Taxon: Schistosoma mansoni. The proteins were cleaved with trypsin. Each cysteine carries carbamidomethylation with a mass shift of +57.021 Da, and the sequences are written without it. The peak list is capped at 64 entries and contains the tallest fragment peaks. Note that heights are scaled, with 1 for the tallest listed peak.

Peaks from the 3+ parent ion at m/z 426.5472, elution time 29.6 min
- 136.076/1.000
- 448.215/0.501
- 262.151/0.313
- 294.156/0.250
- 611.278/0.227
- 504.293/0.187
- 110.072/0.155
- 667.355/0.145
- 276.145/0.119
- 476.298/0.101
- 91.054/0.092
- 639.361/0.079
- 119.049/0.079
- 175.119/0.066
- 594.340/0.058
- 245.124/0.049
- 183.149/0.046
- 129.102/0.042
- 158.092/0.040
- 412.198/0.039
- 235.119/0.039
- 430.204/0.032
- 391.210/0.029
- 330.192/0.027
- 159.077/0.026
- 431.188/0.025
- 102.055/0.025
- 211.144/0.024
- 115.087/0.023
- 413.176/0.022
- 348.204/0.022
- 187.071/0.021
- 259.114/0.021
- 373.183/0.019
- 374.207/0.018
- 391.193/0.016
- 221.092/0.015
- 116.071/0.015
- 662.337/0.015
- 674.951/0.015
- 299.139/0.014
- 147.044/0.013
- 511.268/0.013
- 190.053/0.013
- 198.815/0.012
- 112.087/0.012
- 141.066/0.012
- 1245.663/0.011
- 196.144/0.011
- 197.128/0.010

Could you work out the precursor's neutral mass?
Neutral mass: 1276.620 Da; formula: (m/z − 1.00728) × 3.

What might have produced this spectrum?
GVHPIYYGESR
P(correct): 0.99

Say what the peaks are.
102.055 (immonium E), 110.072 (immonium H), 112.087 (immonium R-NH3), 129.102 (a2), 136.076 (immonium Y), 158.092 (y1-NH3), 159.077 (GE-CO internal), 175.119 (y1), 183.149 (PI-CO internal), 187.071 (GE internal), 211.144 (PI internal), 221.092 (YG internal), 235.119 (HP internal), 245.124 (y2-NH3), 262.151 (y2), 276.145 (b3-H2O), 294.156 (b3), 348.204 (HPI internal), 373.183 (y3-H2O), 374.207 (PIY internal), 391.193 (y3), 391.210 (b4), 430.204 (y4-H2O), 431.188 (y4-NH3), 448.215 (y4), 476.298 (a5), 504.293 (b5), 511.268 (HPIY internal), 611.278 (y5), 639.361 (a6), 667.355 (b6)

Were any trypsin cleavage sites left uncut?
There are none.

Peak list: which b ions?
b3, b4, b5 and b6.

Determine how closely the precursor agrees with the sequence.
Against the calculated m/z of 426.5473, the error is -0.2 ppm.

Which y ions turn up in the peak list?
y1, y2, y3, y4 and y5.